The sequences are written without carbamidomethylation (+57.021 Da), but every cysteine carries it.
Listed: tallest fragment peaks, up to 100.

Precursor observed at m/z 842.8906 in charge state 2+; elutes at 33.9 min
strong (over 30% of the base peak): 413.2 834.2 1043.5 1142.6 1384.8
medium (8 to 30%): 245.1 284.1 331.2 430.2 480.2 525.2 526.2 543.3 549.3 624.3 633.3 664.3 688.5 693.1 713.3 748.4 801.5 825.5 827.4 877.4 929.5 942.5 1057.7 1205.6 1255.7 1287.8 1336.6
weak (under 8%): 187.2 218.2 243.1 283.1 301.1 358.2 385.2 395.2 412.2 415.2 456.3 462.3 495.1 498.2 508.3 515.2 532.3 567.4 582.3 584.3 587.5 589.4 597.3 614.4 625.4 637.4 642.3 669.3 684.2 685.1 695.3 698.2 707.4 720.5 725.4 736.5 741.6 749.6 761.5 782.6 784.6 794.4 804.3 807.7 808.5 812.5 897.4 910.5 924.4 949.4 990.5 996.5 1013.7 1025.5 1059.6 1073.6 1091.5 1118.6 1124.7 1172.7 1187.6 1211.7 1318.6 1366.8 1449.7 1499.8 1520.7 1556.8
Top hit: QGDELVTDYDSMIAK [very high, 99%]
PTMs: none; Molecular formula: C71H113N17O28S; Precursor error: +0.3 ppm; Matched intensity: 60%; Backbone bonds with an ion: 13 of 14; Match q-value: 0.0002; Observed mass: 1683.767 Da; Order not fixed by the main ion series: A14-K15
Fragment assignments: {"y2": 218.2, "b3-H2O": 283.1, "b3-NH3": 284.1, "b3": 301.1, "y3": 331.2, "b4-H2O": 412.2, "b4-NH3": 413.2, "b4": 430.2, "y4": 462.3, "a5": 515.2, "b5-H2O": 525.2, "b5-NH3": 526.2, "y5-NH3": 532.3, "b5": 543.3, "y5": 549.3, "a6": 614.4, "b6-H2O": 624.3, "b6": 642.3, "y6": 664.3, "y12²⁺": 693.1, "b7-H2O": 725.4, "y7": 827.4, "precursor-H2O²⁺": 834.2, "y8-H2O": 924.4, "y8": 942.5, "y9-H2O": 1025.5, "y9": 1043.5, "b10-H2O": 1118.6, "y10": 1142.6, "b11-H2O": 1205.6, "y11": 1255.7, "b12-H2O": 1336.6, "y12": 1384.8, "b13-H2O": 1449.7, "y13": 1499.8, "b14-H2O": 1520.7, "y14": 1556.8}

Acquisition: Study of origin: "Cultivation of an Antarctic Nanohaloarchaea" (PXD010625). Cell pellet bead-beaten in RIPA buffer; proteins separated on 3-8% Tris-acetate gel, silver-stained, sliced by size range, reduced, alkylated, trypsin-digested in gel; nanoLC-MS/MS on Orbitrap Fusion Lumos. Sample details: run type: fraction series; organism: Candidatus Nanohaloarchaeum antarcticus with Halorubrum lacusprofundi (enrichment co-culture); material: cells (whole cell protein extract); extract: SDS-PAGE gel slice, in-gel trypsin digest; fraction: gel slice 95-175 kDa. Proteolysis was carried out with trypsin. Analysis was carried out on Orbitrap Fusion Lumos. Fragments were measured at unit resolution, so match them within 0.5 m/z.